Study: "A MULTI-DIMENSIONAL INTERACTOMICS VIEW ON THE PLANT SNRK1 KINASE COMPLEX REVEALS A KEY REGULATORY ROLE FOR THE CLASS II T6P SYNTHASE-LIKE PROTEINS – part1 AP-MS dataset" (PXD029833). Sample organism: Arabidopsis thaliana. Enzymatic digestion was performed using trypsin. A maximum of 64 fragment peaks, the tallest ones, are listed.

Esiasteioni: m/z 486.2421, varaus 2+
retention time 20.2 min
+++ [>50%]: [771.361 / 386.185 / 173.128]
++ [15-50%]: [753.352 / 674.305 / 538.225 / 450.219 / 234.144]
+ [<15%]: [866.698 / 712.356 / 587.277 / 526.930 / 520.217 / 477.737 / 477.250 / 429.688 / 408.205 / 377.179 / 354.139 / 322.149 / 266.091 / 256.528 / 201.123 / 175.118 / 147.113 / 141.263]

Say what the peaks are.
147.11  y1
234.14  y2
450.22  y4
587.28  y5
674.31  y6
771.36  y7
386.19  y7^2+
201.12  b2
753.35  y7-H2O
377.18  y7-H2O^2+
173.13  a2
322.15  int. PSH
354.14  int. HTD
538.23  int. PSHTD

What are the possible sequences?
1. SLPSHTDSK (99%)

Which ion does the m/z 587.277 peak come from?
The peak at m/z 587.277 comes from y5, that is, the last 5 residues (HTDSK), charge 1+.

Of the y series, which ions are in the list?
y1, y2, y4, y5, y6 and y7.